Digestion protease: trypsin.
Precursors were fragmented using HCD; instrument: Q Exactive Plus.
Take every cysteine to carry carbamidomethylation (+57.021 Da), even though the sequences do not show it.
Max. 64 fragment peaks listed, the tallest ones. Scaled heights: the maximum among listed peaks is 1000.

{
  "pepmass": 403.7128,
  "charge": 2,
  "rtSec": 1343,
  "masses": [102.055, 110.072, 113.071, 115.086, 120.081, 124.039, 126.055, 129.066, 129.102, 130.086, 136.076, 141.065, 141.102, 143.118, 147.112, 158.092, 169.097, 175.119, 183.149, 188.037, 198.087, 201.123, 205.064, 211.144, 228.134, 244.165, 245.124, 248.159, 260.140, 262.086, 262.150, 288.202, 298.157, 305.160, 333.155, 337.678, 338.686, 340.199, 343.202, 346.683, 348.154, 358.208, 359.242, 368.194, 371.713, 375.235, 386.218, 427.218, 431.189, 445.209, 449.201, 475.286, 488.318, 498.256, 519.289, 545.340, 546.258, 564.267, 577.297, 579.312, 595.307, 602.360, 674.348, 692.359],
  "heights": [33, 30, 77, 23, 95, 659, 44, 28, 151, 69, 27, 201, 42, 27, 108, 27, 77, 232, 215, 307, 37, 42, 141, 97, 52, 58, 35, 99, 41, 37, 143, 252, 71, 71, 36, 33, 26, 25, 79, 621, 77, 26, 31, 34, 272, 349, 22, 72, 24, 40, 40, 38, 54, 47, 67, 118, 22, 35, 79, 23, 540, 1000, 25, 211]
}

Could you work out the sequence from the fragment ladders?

With a charge of 2+, the precursor at m/z 403.7128 amounts to 805.411 Da as a neutral molecule.

Starting from water plus a proton (19.018), the y series reads from the C-terminus:
y1 175.119: +156.101 = R
y2 262.150: +87.031 = S
y3 375.235: +113.085 = L/I
y4 488.318: +113.083 = L/I
y5 545.340: +57.022 = G
y6 602.360: +57.020 = G
Step from the final y ion to the whole peptide (MH+): 204.06 = a mass that would fit G + M(+15.99)

b series, N-terminal residue first, counted from a proton (1.007):
b2 205.064: +204.057 = a mass that would fit G + M(+15.99)
b3 262.086: +57.022 = G

Partial sequence: <gap 204.057>GGLLSR. Each L may be isoleucine.

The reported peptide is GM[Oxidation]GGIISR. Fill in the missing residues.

204.057 = GM[Oxidation] (calculated 204.057)
Its calculated mass is 805.412 Da, and the precursor gives 805.411.

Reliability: almost certain
Ion assignments: 175.119 is y1 +R; 262.150 is y2 +S; 375.235 is y3 +I; 488.318 is y4 +I; 545.340 is y5 +G; 602.360 is y6 +G; 205.064 is b2 +GM[Oxidation]; 262.086 is b3 +G; 158.092 is y1-NH3; 245.124 is y2-NH3; 358.208 is y3-NH3; 141.065 is b2-CH4SO; 198.087 is b3-CH4SO; 368.194 is b5-CH4SO; 371.713 is precursor-CH4SO++; 228.134 is int GGI